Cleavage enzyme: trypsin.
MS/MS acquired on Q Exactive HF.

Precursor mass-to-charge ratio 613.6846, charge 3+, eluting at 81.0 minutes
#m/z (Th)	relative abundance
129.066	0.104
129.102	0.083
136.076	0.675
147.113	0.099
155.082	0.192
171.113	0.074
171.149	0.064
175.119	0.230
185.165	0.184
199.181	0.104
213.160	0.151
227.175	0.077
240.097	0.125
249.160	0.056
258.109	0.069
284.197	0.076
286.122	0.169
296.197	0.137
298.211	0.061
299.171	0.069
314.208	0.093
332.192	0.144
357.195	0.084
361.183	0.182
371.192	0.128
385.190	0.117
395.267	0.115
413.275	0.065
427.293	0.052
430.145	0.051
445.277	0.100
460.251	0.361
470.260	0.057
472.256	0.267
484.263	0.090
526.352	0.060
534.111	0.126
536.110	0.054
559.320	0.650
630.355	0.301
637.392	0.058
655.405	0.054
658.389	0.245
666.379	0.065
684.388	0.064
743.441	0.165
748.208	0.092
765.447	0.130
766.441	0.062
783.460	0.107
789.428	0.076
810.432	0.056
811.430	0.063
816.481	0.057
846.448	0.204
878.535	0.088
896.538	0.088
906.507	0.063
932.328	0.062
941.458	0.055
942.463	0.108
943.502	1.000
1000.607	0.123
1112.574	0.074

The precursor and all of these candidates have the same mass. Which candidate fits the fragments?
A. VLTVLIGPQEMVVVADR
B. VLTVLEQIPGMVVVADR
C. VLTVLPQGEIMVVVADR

Answer: B

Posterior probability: 0.99
Labelled peaks:
- 155.082: int. PG
- 171.113: int. VA
- 175.119: y1
- 185.165: a2
- 213.160: b2
- 240.097: int. EQ-H2O
- 258.109: int. EQ
- 286.122: int. PGM
- 296.197: b3-H2O
- 298.211: int. VVV
- 314.208: b3
- 361.183: y3
- 371.192: int. LEQ
- 385.190: int. PGMV
- 395.267: b4-H2O
- 413.275: b4
- 427.293: int. LTVL
- 460.251: y4
- 470.260: int. VLEQ
- 472.256: y9^2+
- 559.320: y5
- 637.392: b6-H2O
- 655.405: b6
- 658.389: y6
- 765.447: b7-H2O
- 766.441: b7-NH3
- 783.460: b7
- 789.428: y7
- 846.448: y8
- 878.535: b8-H2O
- 896.538: b8
- 943.502: y9